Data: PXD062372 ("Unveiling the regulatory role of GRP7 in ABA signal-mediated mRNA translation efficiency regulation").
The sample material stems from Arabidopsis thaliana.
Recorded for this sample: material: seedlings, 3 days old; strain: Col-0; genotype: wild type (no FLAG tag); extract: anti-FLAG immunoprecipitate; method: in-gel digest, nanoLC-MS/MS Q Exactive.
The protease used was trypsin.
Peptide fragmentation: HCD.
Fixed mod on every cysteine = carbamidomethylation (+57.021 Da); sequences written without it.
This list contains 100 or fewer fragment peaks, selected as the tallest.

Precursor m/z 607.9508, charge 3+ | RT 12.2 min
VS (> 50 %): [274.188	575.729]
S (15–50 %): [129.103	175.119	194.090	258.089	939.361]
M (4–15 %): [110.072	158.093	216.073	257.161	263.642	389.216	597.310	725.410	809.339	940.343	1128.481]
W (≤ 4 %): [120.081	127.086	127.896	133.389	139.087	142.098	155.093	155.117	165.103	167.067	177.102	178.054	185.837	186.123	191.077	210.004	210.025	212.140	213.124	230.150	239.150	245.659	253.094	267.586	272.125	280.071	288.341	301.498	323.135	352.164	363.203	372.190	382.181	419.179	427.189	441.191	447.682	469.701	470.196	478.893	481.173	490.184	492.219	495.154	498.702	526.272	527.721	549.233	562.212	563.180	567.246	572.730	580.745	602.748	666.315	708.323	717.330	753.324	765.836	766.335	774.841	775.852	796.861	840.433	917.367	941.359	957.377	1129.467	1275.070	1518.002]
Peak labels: [(110.072, "Imm-H"), (158.093, "y1-NH3"), (175.119, "y1"), (212.140, "b2-H2O"), (213.124, "b2-NH3"), (230.150, "b2"), (257.161, "y2-NH3"), (263.642, "y4++"), (274.188, "y2"), (352.164, "int. HDV"), (363.203, "y6++"), (372.190, "y3-NH3"), (389.216, "y3"), (427.189, "b8++"), (526.272, "y4"), (549.233, "b10++"), (597.310, "y5"), (708.323, "b13-H2O++"), (717.330, "b13++"), (725.410, "y6"), (765.836, "b14-H2O++"), (766.335, "b14-NH3++"), (774.841, "b14++"), (796.861, "y14++"), (840.433, "y7")]
Possible identities:
1. TKDAGQTIEDKAHDVR plus a calcium ion in place of two protons (+37.947 Da), site not determined (high)
Protein match: Oleosin 5 (At3g01570, Q9SS98)
Protein positions: 143-158